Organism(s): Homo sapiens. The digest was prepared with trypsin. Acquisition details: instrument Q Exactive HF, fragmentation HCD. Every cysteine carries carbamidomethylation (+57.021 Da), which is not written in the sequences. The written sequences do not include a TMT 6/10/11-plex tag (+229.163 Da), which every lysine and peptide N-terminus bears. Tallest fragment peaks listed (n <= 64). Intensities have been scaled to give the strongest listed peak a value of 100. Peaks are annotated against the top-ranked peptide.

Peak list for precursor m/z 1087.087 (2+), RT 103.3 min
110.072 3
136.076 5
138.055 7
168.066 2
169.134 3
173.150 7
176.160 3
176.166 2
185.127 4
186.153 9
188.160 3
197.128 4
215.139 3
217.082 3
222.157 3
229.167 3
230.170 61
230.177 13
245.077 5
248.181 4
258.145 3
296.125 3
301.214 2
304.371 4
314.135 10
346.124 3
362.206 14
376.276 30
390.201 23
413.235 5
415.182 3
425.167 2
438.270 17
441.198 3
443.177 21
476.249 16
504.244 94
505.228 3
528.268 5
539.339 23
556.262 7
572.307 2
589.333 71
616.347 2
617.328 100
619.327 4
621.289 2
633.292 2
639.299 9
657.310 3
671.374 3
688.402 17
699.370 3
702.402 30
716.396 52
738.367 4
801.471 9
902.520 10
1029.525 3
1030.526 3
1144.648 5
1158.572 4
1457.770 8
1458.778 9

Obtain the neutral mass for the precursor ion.
A neutral mass of 2172.159 Da follows from (m/z − 1.00728) × 2.

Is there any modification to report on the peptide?
No, there is none to report.

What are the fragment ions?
{"y1 +K": 376.276, "y2 +Y": 539.339, "y3 +Y": 702.402, "y4 +V": 801.471, "y5 +T": 902.520, "y7 +EI": 1144.648, "y10 +PTD": 1457.770, "b1 +C": 390.201, "b2 +N": 504.244, "b3 +L": 617.328, "b4 +V": 716.396, "b7 +PTD": 1029.525, "b8 +E": 1158.572, "b4-17": 699.370, "a1": 362.206, "a2": 476.249, "a3": 589.333, "a4": 688.402, "internal VP-28": 169.134, "internal VP": 197.128, "internal IT": 215.139, "internal TD": 217.082, "internal DE": 245.077, "internal PTD-18": 296.125, "internal PTD": 314.135, "internal TDE": 346.124, "internal PTDE": 443.177, "internal PTDEI": 556.262, "internal PTDEIT": 657.310, "imm(Y)": 136.076, "cleaved tag": 230.170, "b7+i": 1030.526, "y10+i": 1458.778}

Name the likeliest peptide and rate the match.
CNLVPTDEITVYYK - high

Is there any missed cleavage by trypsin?
No missed cleavages.